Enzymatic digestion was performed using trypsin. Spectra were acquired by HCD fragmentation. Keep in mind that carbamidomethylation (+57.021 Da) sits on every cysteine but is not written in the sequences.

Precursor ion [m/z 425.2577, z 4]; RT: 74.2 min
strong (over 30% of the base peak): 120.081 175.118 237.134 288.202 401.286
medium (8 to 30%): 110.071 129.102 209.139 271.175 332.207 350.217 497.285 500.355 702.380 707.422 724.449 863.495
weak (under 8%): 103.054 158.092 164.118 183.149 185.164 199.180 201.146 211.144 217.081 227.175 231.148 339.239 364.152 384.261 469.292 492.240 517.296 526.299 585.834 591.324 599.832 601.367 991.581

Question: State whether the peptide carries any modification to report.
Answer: Modifications to report: none.

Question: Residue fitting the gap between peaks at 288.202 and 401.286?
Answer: The distance between the peaks is 113.084, which fits the residue mass of leucine or isoleucine (L/I), 113.084.

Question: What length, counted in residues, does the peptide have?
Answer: Peptide length = 14 residues.

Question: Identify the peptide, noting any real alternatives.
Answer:
- HVLFPLKSEFVILR (0.99)

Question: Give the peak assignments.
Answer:
mz,ion
110.071,imm H
120.081,imm F
158.092,y1-NH3
175.118,y1
183.149,PL-CO internal
199.180,IL-CO internal
201.146,y3++
209.139,a2
211.144,PL internal
217.081,SE internal
227.175,IL internal
237.134,b2
271.175,y2-NH3
288.202,y2
332.207,b3-H2O
339.239,PLK internal
350.217,b3
364.152,SEF internal
384.261,y3-NH3
401.286,y3
469.292,a4
497.285,b4
500.355,y4
517.296,b9-H2O++
526.299,b9++
591.324,b10-NH3++
599.832,b10++
601.367,y10++
702.380,PLKSEF internal
707.422,b6
863.495,y7
991.581,y8

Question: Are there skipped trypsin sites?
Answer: 1 altogether: after K7.

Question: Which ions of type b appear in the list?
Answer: b2, b3, b4, b6, b9 and b10.

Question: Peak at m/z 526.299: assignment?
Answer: You are looking at b9++ at m/z 526.299, which corresponds to the first 9 residues (HVLFPLKSE), charge 2+.